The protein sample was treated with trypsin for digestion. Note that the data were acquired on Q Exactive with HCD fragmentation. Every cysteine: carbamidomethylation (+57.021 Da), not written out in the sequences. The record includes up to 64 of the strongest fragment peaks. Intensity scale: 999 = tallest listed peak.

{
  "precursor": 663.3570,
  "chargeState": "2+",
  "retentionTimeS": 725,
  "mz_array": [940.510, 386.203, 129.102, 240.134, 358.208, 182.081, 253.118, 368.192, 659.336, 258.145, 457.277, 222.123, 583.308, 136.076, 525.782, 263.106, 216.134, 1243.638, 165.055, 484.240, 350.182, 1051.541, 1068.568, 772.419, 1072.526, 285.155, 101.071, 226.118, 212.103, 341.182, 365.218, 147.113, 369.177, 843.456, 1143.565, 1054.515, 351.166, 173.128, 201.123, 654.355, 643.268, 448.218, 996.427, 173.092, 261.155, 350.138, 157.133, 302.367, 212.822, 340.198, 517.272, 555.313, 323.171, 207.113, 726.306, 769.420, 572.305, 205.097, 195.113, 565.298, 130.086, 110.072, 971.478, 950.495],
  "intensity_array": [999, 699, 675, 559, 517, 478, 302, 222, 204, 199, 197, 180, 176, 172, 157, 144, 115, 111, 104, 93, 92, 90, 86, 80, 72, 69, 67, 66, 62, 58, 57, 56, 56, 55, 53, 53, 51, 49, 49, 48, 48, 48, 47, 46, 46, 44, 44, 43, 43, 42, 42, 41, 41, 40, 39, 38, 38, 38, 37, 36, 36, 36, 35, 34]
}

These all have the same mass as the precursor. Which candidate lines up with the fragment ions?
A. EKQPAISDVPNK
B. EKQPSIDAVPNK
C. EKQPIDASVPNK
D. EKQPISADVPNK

Choice A (EKQPAISDVPNK).

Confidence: 99%
Peaks accounted for: 101.071 -> imm(Q), 129.102 -> y1-H2O, 130.086 -> y1-NH3, 147.113 -> y1, 173.128 -> internal IS-CO, 201.123 -> internal IS, 212.103 -> internal PN, 226.118 -> internal QP, 240.134 -> b2-H2O, 258.145 -> b2, 261.155 -> y2, 340.198 -> y3-H2O, 341.182 -> y3-NH3, 358.208 -> y3, 368.192 -> b3-H2O, 369.177 -> b3-NH3, 386.203 -> b3, 457.277 -> y4, 484.240 -> internal PAISD, 525.782 -> y10-H2O++, 572.305 -> y5, 583.308 -> internal PAISDV, 654.355 -> precursor-H2O++, 659.336 -> y6, 772.419 -> y7, 843.456 -> y8, 940.510 -> y9, 950.495 -> b9-H2O, 1051.541 -> y10-NH3, 1068.568 -> y10